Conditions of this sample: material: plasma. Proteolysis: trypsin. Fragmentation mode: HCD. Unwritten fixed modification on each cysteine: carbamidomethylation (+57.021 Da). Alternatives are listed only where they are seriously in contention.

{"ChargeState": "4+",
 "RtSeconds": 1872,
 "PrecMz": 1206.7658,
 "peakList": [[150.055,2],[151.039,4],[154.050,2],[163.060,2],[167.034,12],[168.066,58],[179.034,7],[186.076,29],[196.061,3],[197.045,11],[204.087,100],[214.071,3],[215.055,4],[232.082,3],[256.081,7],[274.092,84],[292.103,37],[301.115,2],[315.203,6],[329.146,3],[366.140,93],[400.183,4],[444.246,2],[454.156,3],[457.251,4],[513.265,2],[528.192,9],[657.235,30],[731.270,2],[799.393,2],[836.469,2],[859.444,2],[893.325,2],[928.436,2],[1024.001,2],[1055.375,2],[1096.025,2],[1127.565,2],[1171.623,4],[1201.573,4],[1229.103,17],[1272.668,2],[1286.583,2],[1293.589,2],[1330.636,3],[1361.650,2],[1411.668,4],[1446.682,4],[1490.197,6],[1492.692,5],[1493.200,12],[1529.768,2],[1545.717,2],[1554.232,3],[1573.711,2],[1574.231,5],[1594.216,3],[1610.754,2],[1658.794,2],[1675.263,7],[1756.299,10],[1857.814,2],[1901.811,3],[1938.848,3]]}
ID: ADGTVNQIEGEATPVN(+2569.90)LTEPAK
Match confidence: 0.90
Calculated monoisotopic mass: 4823.0171 Da
Intensity explained: 76%
Backbone bonds with an ion: 5 of 21
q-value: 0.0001
Ions assigned:
oxonium HexNAc-2H2O: 168.066
oxonium HexNAc-H2O: 186.076
oxonium HexNAc: 204.087
oxonium NeuAc-H2O: 274.092
oxonium NeuAc: 292.103
y3: 315.203
oxonium HexHexNAc: 366.140
y4: 444.246
oxonium Hex2HexNAc: 528.192
oxonium HexHexNAcNeuAc: 657.235
b8: 799.393
b9: 928.436
Y0++: 1127.565
Y1++: 1229.103
b13: 1286.583
Y2++: 1330.636
Y3++: 1411.668
Y4++: 1492.692
Y4++ M+1: 1493.200
Y5++: 1573.711